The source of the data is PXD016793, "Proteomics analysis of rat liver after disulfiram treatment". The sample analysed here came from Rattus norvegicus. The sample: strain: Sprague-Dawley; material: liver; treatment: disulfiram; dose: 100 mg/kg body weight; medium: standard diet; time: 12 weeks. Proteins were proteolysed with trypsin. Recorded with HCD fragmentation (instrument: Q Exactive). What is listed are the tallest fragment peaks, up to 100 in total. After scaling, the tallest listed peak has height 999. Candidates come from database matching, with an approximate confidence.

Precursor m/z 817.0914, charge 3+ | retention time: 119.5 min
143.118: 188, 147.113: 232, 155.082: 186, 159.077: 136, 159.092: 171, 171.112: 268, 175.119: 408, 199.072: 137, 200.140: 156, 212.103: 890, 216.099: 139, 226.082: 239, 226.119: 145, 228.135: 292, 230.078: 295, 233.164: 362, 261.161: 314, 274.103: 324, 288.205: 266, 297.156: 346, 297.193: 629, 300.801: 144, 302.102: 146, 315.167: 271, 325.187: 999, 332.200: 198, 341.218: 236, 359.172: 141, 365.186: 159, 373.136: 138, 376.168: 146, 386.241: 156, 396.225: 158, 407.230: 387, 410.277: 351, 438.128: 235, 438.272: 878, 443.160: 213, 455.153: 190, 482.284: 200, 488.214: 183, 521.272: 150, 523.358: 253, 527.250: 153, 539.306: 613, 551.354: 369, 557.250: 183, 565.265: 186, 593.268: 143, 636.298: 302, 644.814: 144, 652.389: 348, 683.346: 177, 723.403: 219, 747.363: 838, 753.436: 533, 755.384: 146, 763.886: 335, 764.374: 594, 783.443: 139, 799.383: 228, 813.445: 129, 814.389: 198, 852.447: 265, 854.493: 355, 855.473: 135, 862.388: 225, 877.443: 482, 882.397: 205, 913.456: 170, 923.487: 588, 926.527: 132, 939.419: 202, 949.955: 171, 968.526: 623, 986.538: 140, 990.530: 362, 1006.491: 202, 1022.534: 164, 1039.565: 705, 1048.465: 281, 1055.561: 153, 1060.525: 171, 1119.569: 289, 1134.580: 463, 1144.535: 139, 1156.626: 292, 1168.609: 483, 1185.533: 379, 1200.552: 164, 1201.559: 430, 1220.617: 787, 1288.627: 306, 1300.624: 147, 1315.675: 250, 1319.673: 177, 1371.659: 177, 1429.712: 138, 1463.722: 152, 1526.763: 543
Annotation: 175.119 is y1 +R; 288.205 is y2 +I; 482.284 is y3 +H(cam); 539.306 is y4 +G; 652.389 is y5 +I; 753.436 is y6 +T; 854.493 is y7 +T; 968.526 is y8 +N; 1039.565 is y9 +A; 1168.609 is y10 +E; 1315.675 is y11 +F; 1429.712 is y12 +N; 1526.763 is y13 +P; 763.886 is y13++; 949.955 is y17++; 1006.491 is y18++ +L; 1119.569 is y20++ +LL; 155.082 is b2 +PG; 212.103 is b3 +G; 325.187 is b4 +L; 438.272 is b5 +L; 551.354 is b6 +L; 723.403 is b8 +GD; 852.447 is b9 +E; 923.487 is b10 +A; 1134.580 is b12 +PN; 1022.534 is y9-NH3; 1463.722 is b15-H2O; 297.193 is a4; 410.277 is a5; 523.358 is a6; 143.118 is int(GL-CO); 171.112 is int(GL); 216.099 is int(NT); 228.135 is int(GGL); 341.218 is int(GGLL); 359.172 is int(PNF); 373.136 is int(GDEA); 488.214 is int(PNFE)
Peptide candidates:
- PGGLLLGDEAPNFEANTTIGH(cam)IR [90%]
Chemical formula: C107H169N31O35
Mass error: +5.2 ppm
Explained intensity: 50%
Backbone bonds with an ion: 20 of 22
Taxon: Rattus norvegicus
Residues whose order the peaks leave open: P1-G2, G7-D8